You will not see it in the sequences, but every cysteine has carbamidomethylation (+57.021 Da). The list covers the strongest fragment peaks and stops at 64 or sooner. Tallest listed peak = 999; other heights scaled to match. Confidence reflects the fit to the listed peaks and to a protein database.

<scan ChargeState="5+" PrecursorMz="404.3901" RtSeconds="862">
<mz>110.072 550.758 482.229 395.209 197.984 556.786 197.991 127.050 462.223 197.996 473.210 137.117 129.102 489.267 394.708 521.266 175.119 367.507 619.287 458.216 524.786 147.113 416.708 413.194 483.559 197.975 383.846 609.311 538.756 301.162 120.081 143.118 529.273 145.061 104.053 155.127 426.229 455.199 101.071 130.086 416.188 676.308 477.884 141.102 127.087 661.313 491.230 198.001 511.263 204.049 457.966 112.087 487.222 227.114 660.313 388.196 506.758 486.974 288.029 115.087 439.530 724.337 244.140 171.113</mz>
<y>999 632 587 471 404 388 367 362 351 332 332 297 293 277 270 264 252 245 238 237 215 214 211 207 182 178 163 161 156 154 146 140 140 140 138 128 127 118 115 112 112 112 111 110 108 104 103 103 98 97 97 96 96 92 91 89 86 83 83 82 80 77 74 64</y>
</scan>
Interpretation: GDSRGPPNHHMGPMSERR
Confidence in the match: near certain, 99%
Modified residues: none; Precursor error: +1.1 ppm; Intensity explained: 38%; Backbone bonds with an ion: 10 of 17; Protein match: pre-mRNA 3' end processing protein WDR33 (WDR33, Q9C0J8); Neutral mass: 2016.914 Da
Matched peaks: 110.07: imm H | 550.76: y9 2+ | 482.23: y8 2+ | 473.21: b5 | 175.12: y1 | 367.51: y9 3+ | 619.29: y10 2+ | 416.71: y7 2+ | 413.19: y10 3+ | 483.56: y12 3+ | 301.16: int(SRG) | 145.06: a2 | 104.05: imm M | 455.20: b5-H2O | 416.19: b4 | 676.31: y11 2+ | 661.31: y5-NH3 | 112.09: imm R-NH3 | 388.20: y6 2+

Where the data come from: The sample was taken from Homo sapiens. Sample conditions: strain: HEK293; material: cells; method: SILAC labelling; fraction: 01. Digested with trypsin. The data were collected using HCD fragmentation.